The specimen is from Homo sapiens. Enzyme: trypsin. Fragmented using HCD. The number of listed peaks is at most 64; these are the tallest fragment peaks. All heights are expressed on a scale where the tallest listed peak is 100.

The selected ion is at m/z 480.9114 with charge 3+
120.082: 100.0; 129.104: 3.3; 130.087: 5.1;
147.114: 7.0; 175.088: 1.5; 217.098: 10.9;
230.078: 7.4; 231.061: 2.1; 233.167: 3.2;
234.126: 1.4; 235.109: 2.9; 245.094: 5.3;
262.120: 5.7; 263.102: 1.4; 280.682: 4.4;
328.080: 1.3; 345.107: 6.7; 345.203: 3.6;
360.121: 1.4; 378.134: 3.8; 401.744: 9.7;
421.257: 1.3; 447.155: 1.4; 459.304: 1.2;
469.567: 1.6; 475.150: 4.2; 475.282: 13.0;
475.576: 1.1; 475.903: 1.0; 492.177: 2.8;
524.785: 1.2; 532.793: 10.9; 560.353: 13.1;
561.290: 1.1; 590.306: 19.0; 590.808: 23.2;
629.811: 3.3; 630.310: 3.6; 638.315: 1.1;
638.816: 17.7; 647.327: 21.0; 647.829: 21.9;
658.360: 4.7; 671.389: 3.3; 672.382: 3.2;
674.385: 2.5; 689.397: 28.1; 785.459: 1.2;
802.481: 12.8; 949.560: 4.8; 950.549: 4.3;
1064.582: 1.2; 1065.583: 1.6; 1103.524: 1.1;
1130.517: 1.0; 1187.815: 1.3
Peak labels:
147.114,y1+ +K
459.304,y3+ +RR
560.353,y4+ +T
280.682,y4++
689.397,y5+ +E
345.203,y5++
802.481,y6+ +I
401.744,y6++
949.560,y7+ +F
475.282,y7++
1064.582,y8+ +D
532.793,y8++
590.306,y9++ +D
647.327,y10++ +N
262.120,b2+ +FN
492.177,b4+ +DD
130.087,y1-NH3+
671.389,y5-H2O+
672.382,y5-NH3+
785.459,y6-NH3+
638.315,y10-H2O++
245.094,b2-NH3+
360.121,b3-NH3+
475.150,b4-NH3+
638.816,b10-H2O++
234.126,a2+
230.078,internal ND
231.061,internal DD
263.102,internal DF
120.082,immonium F
590.808,y9++ M+1
647.829,y10++ M+1
Peptide call: FNDDFIETRRK
Posterior probability: 90%
Molecular formula: C63H97N19O20
Calculated monoisotopic mass: 1439.7157 Da
Precursor mass error: -2.3 ppm
Neutral mass: 1439.712 Da
Stretches of unproven order: none